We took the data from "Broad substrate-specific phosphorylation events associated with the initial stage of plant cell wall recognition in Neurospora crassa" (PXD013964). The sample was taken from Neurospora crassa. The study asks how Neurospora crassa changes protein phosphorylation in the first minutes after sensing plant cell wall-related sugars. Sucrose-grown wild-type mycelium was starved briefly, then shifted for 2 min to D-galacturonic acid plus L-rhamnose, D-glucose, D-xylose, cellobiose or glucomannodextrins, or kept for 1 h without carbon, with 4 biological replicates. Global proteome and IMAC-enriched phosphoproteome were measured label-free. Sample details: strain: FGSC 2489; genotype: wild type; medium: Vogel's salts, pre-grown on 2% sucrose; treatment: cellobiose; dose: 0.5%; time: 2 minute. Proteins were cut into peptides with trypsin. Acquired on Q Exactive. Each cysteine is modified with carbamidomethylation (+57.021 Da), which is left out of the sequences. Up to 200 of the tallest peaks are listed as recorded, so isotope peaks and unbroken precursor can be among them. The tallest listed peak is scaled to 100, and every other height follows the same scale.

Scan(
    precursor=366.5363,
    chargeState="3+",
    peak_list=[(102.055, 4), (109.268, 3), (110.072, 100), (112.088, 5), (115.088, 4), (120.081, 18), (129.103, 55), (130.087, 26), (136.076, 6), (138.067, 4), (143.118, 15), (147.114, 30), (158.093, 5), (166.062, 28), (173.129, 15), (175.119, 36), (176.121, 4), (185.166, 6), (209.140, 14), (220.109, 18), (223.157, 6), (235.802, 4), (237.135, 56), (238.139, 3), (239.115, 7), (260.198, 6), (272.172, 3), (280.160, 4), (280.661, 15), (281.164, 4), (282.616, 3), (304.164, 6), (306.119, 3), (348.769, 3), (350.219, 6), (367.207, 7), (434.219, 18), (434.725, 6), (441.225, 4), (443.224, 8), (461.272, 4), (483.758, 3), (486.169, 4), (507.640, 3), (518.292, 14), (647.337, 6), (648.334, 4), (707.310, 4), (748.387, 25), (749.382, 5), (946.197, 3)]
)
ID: LVHTEGSNIK (firm, 99%)
Mods: none | Formula: C47H80N14O16 | Precursor error: -0.5 ppm | Matched intensity: 62% | Cleavages seen: 7 of 9 | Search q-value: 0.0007 | Source protein: DNA-directed RNA polymerase subunit (NCU01638, F5HFM2) | Taxon: Neurospora crassa | Measured neutral mass: 1096.587 Da | Stretches of unproven order: L1-V2, S7-N8
Assignments:
immonium E	102.055
immonium H	110.072
y1-H2O	129.103
y1-NH3	130.087
y1	147.114
a2	185.166
int VH-CO	209.140
int VH	237.135
int VH iso1	238.139
int HT	239.115
y2	260.198
b3	350.219
y8-H2O²⁺	434.219
y8-H2O²⁺ iso1	434.725
y8²⁺	443.224
y4	461.272
y9-H2O²⁺	483.758
y5	518.292
y6	647.337
y7	748.387